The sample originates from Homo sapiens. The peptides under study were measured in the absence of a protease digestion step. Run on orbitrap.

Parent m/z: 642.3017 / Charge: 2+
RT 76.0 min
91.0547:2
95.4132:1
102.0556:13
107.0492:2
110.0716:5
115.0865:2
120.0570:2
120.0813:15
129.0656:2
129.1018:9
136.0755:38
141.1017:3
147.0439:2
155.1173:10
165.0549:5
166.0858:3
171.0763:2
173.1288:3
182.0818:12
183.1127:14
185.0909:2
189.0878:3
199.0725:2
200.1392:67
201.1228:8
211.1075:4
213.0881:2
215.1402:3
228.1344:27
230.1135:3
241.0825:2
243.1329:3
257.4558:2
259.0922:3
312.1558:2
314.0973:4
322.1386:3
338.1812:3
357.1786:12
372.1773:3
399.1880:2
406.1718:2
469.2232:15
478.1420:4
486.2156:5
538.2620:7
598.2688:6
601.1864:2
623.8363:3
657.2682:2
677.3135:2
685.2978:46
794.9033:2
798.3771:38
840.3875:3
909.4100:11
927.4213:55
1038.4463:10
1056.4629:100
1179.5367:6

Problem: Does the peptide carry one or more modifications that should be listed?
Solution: Negative.

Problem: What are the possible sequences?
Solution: NLEELSEMRY
Probability correct: 0.99

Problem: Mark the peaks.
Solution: y1 (182.0818), y2 (338.1812), y3 (469.2232), y4 (598.2688), y5 (685.2978), y6 (798.3771), y7 (927.4213), y8 (1056.4629), b2 (228.1344), b3 (357.1786), b4 (486.2156), y7-18 (909.4100), y8-18 (1038.4463), b2-17 (211.1075), a2 (200.1392), int. LS-28 (173.1288), int. LS-18 (183.1127), int. LS (201.1228), int. LE-28 (215.1402), int. EE-18 (241.0825), int. LE (243.1329), int. EE (259.0922), int. LEE (372.1773), immonium E (102.0556), immonium Y (136.0755)

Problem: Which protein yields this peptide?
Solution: Protein OS-9 (OS9, Q13438), residues 32 to 41.

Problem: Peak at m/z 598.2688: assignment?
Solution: m/z 598.2688, ion y4, the last 4 residues (EMRY), charge 1+.

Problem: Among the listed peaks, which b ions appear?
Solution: b2, b3 and b4.

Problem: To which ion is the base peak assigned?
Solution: The peak at m/z 1056.4629 is y8: the last 8 residues (EELSEMRY), charge 1+.